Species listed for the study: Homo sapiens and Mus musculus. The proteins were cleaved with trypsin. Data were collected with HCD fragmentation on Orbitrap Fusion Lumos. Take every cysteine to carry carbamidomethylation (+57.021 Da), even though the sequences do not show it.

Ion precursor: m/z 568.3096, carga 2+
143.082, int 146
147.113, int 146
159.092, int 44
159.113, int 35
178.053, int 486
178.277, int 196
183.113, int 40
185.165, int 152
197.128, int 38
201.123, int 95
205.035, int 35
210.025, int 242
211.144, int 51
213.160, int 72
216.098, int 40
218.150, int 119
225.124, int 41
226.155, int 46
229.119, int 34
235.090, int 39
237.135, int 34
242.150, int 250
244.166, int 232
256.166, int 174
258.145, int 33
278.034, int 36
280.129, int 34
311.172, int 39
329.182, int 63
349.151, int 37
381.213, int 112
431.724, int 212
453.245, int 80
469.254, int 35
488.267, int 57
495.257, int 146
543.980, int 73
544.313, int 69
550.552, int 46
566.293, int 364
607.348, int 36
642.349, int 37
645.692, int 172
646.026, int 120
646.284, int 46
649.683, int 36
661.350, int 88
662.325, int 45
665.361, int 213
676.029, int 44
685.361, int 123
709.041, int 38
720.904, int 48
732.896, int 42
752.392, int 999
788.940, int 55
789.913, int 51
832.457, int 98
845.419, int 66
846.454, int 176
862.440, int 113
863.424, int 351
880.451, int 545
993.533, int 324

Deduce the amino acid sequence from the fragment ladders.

In neutral form, the 2+ precursor at m/z 568.3096 has a mass of 1134.605 Da.

The y-ion series, read from the C-terminus, with a start of 19.018 (water plus a proton):
y1 147.113: +128.095 = K
y2 218.150: +71.037 = A
y3 381.213: +163.063 = Y
y4 495.257: +114.044 = N
y5 566.293: +71.036 = A
y6 665.361: +99.068 = V
y7 752.392: +87.031 = S
y8 880.451: +128.059 = Q
y9 993.533: +113.082 = L/I
Last y ion to MH+: 142.08 = perhaps A + A

b ions: N-terminus first, starting mass one proton (1.007):
b 143.082: +142.075 = perhaps A + A
b 256.166: +113.084 = L/I

Sequence with mass gaps: (142.075 Da)LQSVANYAK. L stands for leucine or isoleucine, which have the same mass.

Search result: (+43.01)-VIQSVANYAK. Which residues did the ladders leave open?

(+43.01)-V accounts for the 142.075 gap (calc. 142.074).
Peptide mass: 1134.603 Da (calculated).

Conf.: fairly confident, 85%
Annotated peaks:
143.08 → b1
147.11 → y1
201.12 → y2-NH3
216.10 → internal QS
218.15 → y2
242.15 → internal IQ
256.17 → b2
258.15 → internal SVA
311.17 → internal IQS-H2O
329.18 → internal IQS
349.15 → internal ANY
381.21 → y3
431.72 → y8-H2O^2
453.25 → b4-H2O
488.27 → y9-H2O^2
495.26 → y4
566.29 → y5
665.36 → y6
752.39 → y7
862.44 → y8-H2O
863.42 → y8-NH3
880.45 → y8
993.53 → y9